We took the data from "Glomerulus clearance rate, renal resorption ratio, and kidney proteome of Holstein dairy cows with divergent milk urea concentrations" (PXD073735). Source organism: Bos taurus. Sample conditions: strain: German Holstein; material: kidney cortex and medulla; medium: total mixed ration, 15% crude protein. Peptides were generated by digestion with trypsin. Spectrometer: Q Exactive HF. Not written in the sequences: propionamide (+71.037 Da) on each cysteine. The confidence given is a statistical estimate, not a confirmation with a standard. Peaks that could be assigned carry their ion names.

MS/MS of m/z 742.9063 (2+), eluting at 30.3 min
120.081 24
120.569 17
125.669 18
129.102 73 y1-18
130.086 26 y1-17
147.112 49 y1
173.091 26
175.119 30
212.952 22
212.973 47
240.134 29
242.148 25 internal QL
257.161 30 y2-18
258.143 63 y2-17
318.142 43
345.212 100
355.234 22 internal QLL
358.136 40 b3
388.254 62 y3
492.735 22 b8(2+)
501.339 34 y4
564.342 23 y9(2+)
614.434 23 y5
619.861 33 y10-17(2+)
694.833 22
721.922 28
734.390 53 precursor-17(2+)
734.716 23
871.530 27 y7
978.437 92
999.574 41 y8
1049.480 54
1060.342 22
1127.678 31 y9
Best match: NDQKQEQLLLQK (0.99)
PTMs: none; Backbone bonds with an ion: 7 of 11; From protein: Signal transducer and activator of transcription (STAT1, A0A3Q1ME65); Organism: Bos taurus